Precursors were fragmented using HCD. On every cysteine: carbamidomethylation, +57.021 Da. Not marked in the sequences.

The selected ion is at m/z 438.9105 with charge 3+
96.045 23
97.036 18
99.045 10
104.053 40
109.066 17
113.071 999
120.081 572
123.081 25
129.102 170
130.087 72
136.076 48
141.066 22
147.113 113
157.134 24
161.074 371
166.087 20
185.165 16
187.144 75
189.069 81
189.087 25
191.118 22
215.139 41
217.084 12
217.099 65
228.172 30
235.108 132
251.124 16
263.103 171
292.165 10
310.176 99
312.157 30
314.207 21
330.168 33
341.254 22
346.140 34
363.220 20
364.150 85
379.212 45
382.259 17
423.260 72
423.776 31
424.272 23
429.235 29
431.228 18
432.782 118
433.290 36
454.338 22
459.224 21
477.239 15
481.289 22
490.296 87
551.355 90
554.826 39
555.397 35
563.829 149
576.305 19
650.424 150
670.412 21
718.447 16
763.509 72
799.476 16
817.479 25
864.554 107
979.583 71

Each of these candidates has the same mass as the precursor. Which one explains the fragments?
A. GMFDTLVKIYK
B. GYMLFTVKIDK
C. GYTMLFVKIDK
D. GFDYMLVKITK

Chosen: A (GMFDTLVKIYK).

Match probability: 0.99
Peak labels:
104.053: Imm-M
120.081: Imm-F
129.102: y1-H2O+
130.087: y1-NH3+
136.076: Imm-Y
147.113: y1+
161.074: a2+
187.144: internal TL-CO
189.069: b2+
189.087: internal DT-CO
215.139: internal TL
217.084: internal DT
228.172: internal VK
235.108: internal FD-CO
263.103: internal FD
292.165: y2-H2O+
310.176: y2+
312.157: internal DTL-H2O
314.207: internal TLV
330.168: internal DTL
341.254: internal LVK
346.140: internal FDT-H2O
364.150: internal FDT
382.259: y6++
423.260: y3+
423.776: y7-H2O++
424.272: y7-NH3++
429.235: internal DTLV
432.782: y7++
454.338: internal LVKI
481.289: y8-H2O++
490.296: y8++
551.355: y4+
554.826: y9-H2O++
563.829: y9++
650.424: y5+
763.509: y6+
864.554: y7+
979.583: y8+